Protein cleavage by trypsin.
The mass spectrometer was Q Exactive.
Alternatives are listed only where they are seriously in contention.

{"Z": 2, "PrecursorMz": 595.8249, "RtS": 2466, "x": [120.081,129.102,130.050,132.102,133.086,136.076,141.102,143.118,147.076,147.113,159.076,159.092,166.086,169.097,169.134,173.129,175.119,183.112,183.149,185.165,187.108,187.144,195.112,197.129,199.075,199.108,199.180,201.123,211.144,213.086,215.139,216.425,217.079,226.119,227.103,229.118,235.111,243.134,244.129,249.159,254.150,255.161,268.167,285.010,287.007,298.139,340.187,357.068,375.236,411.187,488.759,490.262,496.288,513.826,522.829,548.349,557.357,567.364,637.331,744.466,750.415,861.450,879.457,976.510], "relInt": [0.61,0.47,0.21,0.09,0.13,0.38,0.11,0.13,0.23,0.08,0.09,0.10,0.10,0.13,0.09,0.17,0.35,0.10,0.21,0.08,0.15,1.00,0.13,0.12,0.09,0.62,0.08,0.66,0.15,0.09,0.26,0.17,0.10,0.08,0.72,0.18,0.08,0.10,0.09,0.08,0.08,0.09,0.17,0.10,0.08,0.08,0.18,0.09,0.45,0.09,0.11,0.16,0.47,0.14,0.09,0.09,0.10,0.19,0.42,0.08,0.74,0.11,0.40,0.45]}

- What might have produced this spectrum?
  {"TLPELFDTVR": 0.99}

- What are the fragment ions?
  120.081 Imm-F | 175.119 y1 | 187.144 a2 | 197.129 b2-H2O | 215.139 b2 | 340.187 internal LPE | 375.236 y3 | 488.759 y8++ | 490.262 y4 | 637.331 y5 | 750.415 y6 | 861.450 y7-H2O | 879.457 y7 | 976.510 y8

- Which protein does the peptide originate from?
  Sorting nexin MVP1 (AA0117_g3656, A0A4Q4NMS2, Alternaria alternata), residues 481 to 490 (not unique: other genes encoding it, 1).

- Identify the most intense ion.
  m/z: 187.144 | Ion: a2 | Description: the first 2 residues (TL), charge 1+, minus CO